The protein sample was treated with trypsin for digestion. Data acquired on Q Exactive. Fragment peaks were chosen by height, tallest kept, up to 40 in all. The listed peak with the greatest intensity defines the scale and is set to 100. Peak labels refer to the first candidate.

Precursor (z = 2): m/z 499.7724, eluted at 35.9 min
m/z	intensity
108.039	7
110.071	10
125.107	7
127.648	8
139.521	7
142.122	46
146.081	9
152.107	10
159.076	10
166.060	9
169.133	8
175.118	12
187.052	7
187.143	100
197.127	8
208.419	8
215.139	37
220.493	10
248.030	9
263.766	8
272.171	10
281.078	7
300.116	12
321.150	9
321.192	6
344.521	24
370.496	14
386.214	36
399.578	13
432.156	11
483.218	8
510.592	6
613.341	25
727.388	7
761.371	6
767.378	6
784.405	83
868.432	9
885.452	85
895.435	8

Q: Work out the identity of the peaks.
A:
m/z 175.118: y1
m/z 272.171: y2
m/z 386.214: y3
m/z 727.388: y6
m/z 784.405: y7
m/z 885.452: y8
m/z 215.139: b2
m/z 767.378: y7-NH3
m/z 868.432: y8-NH3
m/z 197.127: b2-H2O
m/z 483.218: b5-NH3
m/z 187.143: a2
m/z 159.076: int TG

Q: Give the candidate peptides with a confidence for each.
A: ITGNNLNPR, almost certain